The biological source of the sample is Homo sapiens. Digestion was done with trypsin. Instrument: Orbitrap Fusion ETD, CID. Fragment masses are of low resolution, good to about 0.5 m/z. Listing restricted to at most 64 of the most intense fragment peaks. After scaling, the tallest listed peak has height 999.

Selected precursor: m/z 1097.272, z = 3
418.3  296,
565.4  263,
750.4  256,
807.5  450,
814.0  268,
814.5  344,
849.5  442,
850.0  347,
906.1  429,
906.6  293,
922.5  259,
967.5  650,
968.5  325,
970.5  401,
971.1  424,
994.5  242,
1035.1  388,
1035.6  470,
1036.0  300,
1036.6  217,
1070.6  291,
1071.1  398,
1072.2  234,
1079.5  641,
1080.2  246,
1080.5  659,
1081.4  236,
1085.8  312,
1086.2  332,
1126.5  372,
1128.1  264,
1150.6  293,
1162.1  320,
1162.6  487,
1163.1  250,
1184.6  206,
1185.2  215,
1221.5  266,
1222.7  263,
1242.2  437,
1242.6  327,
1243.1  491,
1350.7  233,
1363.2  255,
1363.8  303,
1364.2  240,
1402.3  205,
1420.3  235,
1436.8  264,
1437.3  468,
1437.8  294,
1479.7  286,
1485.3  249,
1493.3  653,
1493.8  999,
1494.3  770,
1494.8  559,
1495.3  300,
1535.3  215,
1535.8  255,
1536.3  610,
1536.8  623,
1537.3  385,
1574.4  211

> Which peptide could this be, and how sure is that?
[iTRAQ8plex]-LASYLDK[iTRAQ8plex]VQALEEANNDLENK[iTRAQ8plex], secure

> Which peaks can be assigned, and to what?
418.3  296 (b1),
565.4  263 (y2),
750.4  256 (b8^2),
807.5  450 (y4),
814.0  268 (b9^2),
814.5  344 (?),
849.5  442 (b10^2),
850.0  347 (?),
906.1  429 (b11^2),
906.6  293 (?),
922.5  259 (y5),
967.5  650 (b6),
968.5  325 (b6 M+1),
970.5  401 (?),
971.1  424 (b12^2),
994.5  242 (?),
1035.1  388 (?),
1035.6  470 (b13^2),
1036.0  300 (?),
1036.6  217 (?),
1070.6  291 (b14^2),
1071.1  398 (?),
1072.2  234 (?),
1079.5  641 (?),
1080.2  246 (?),
1080.5  659 (?),
1081.4  236 (?),
1085.8  312 (?),
1086.2  332 (?),
1126.5  372 (?),
1128.1  264 (b15^2),
1150.6  293 (y7),
1162.1  320 (?),
1162.6  487 (y15^2),
1163.1  250 (?),
1184.6  206 (b16^2),
1185.2  215 (?),
1221.5  266 (y8),
1222.7  263 (?),
1242.2  437 (b17^2),
1242.6  327 (?),
1243.1  491 (?),
1350.7  233 (y9),
1363.2  255 (b19^2),
1363.8  303 (?),
1364.2  240 (?),
1402.3  205 (?),
1420.3  235 (b20^2),
1436.8  264 (y20^2),
1437.3  468 (?),
1437.8  294 (?),
1479.7  286 (y10),
1485.3  249 (?),
1493.3  653 (?),
1493.8  999 (?),
1494.3  770 (?),
1494.8  559 (?),
1495.3  300 (?),
1535.3  215 (?),
1535.8  255 (?),
1536.3  610 (?),
1536.8  623 (?),
1537.3  385 (?),
1574.4  211 (?)

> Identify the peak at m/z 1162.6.
The ion y15^2 gives the peak at m/z 1162.6; it corresponds to the last 15 residues (KVQALEEANNDLENK), charge 2+.

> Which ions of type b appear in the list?
b1, b6, b8, b9, b10, b11, b12, b13, b14, b15, b16, b17, b19 and b20.

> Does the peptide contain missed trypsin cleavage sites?
The peptide has 1, after K7.

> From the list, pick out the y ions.
y2, y4, y5, y7, y8, y9, y10, y15 and y20.